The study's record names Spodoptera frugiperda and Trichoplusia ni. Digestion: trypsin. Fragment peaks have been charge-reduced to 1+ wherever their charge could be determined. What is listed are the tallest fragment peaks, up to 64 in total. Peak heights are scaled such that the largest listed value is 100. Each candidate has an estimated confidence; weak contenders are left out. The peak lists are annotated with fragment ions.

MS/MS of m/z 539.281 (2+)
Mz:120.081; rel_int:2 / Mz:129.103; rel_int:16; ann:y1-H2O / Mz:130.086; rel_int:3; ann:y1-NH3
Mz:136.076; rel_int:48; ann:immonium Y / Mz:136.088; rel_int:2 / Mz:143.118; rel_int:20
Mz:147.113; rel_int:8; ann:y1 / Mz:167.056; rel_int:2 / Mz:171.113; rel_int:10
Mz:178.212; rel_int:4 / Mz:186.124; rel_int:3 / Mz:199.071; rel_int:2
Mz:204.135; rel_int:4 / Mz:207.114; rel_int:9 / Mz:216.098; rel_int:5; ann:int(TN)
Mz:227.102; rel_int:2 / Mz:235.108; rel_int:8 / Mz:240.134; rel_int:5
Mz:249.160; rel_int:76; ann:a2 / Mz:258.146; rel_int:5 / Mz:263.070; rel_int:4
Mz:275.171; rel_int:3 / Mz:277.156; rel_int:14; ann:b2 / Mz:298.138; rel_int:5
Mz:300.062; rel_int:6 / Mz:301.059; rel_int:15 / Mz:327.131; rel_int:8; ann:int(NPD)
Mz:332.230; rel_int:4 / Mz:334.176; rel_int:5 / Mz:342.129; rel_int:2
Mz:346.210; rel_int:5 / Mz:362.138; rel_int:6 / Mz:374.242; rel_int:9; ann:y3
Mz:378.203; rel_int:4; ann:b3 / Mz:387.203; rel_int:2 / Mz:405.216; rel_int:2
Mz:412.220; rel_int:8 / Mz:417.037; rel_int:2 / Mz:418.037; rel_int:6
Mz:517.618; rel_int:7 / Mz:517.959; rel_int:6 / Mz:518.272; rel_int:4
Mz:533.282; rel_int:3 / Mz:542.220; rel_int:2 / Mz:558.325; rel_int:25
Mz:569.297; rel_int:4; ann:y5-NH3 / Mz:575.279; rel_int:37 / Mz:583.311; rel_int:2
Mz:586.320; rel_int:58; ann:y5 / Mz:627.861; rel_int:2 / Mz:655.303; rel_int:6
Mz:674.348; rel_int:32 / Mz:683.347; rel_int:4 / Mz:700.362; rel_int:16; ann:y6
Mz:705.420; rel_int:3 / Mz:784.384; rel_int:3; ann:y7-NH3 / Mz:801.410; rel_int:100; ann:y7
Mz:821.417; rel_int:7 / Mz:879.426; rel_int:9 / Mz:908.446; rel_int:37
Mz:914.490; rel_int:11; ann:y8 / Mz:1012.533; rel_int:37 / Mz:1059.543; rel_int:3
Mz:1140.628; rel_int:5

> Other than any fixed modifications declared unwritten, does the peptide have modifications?
None to report.

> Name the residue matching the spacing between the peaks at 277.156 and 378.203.
Gap 101.047: threonine (T), residue mass 101.048.

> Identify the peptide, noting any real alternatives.
YITNPDNLK
Probability: 99%
Alternative assignments: none close

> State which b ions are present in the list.
b2 and b3.

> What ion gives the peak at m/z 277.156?
The ion at m/z 277.156 is b2, corresponding to the first 2 residues (YI), charge 1+.